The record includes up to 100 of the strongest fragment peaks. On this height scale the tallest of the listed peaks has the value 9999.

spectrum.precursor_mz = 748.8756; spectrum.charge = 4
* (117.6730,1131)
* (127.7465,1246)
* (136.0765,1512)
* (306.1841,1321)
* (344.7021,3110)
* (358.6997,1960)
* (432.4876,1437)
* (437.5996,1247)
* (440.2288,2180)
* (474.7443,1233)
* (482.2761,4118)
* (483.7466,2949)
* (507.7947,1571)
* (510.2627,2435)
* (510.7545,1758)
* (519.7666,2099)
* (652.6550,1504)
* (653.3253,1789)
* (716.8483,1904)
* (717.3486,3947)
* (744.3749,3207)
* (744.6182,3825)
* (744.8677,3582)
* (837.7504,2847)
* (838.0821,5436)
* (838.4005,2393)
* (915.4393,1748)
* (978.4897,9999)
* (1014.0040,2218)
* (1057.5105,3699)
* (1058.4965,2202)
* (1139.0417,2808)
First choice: VRPEPHYSAPQENKQSSRPGRDAEEK
Posterior probability: 60%
Measured neutral mass: 2991.473 Da
Matched peaks:
978.4897: y(17)++
838.0821: y(22)+++ isotope
482.2761: b(4)+
744.6182: p-NH3++++
1057.5105: y(19)++
744.8677: p-NH3++++ isotope
744.3749: y(13)++
483.7466: b(8)++
837.7504: y(22)+++
1139.0417: y(20)++
510.2627: b(9)-H2O++
1014.0040: y(18)++
440.2288: b(7)++
358.6997: b(6)++
510.7545: b(9)-NH3++
136.0765: immonium Y
652.6550: y(17)+++
474.7443: b(8)-H2O++

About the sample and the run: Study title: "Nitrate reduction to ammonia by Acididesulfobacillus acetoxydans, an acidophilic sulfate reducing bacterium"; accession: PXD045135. Organism: Acididesulfobacillus acetoxydans. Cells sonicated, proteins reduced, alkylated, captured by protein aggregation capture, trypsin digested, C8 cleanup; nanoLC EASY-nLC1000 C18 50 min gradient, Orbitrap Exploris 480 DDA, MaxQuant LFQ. Sample details: strain: DSM 29876; material: cells; medium: anoxic basal medium with glycerol and yeast extract; time: mid-exponential phase; treatment: nitrate as electron acceptor (20 mM nitrate). Cleaved with trypsin. Fragmentation: HCD; instrument: Orbitrap Exploris 480.